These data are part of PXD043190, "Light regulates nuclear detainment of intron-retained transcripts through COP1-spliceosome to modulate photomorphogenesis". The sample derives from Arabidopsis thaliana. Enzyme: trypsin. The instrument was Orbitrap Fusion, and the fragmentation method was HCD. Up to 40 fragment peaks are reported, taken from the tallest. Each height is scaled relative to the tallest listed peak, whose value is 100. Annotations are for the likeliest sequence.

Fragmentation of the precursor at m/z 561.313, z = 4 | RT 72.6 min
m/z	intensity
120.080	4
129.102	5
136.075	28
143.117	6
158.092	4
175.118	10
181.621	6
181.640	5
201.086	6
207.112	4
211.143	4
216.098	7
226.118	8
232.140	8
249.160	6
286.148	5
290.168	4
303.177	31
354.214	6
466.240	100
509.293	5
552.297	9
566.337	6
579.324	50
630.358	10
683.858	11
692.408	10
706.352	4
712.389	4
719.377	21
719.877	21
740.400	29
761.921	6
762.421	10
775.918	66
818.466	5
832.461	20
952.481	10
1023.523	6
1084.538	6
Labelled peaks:
175.118: y1
232.140: y2
303.177: y3
466.240: y4
579.324: y5
290.168: y5^2
692.408: y6
211.143: b2
630.358: b11^2
740.400: b13^2
775.918: b14^2
832.461: b15^2
158.092: y1-NH3
286.148: y3-NH3
226.118: internal PQ
354.214: internal PQK
136.075: immonium Y
Peptide call: IPQKPVRPVDEYGALIYAGR, strong, 90%
Modified residues: none | Chemical formula: C103H164N28O28 | Explained intensity: 69% | Backbone bonds with an ion: 9 of 19 | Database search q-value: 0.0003 | Order not fixed by the main ion series: I1-P2, Q3-E11, Y12-G13